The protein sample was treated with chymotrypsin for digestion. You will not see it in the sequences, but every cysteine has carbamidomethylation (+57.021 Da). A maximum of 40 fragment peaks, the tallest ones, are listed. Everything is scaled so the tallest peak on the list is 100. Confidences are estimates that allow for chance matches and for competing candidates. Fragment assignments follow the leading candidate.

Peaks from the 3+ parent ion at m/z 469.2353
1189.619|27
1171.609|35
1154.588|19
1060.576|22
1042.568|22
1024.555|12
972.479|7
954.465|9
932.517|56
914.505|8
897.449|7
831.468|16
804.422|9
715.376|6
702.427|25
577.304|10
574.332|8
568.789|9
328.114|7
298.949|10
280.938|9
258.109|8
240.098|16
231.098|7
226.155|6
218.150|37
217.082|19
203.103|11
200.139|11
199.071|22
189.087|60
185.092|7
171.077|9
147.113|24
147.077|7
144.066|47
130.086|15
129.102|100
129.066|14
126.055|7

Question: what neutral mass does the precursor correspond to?
(m/z − 1.00728) × 3 = 1404.684 Da.

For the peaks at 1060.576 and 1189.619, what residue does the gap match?
The residue matching the gap of 129.043 is glutamate (E), residue mass 129.043.

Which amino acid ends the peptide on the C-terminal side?
Lysine, K.

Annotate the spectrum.
147.113: y1 +K, 218.150: y2 +A, 702.427: y6, 831.468: y7 +E, 932.517: y8 +T, 1060.576: y9 +Q, 1189.619: y10 +E, 217.082: b2 +DT, 129.102: y1-H2O, 130.086: y1-NH3, 200.139: y2-H2O, 914.505: y8-H2O, 1042.568: y9-H2O, 1171.609: y10-H2O, 199.071: b2-H2O, 328.114: b3-H2O, 189.087: a2, 203.103: int TE-CO, 231.098: int TE, 240.098: int EQ-H2O, 258.109: int EQ

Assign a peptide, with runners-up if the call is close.
1) DTEQTEARKEAK (high, 99%)

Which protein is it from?
Ribosomal RNA-processing protein 7 homolog (ZC434.4, Q23314), residues 172 to 183.

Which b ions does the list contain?
b2.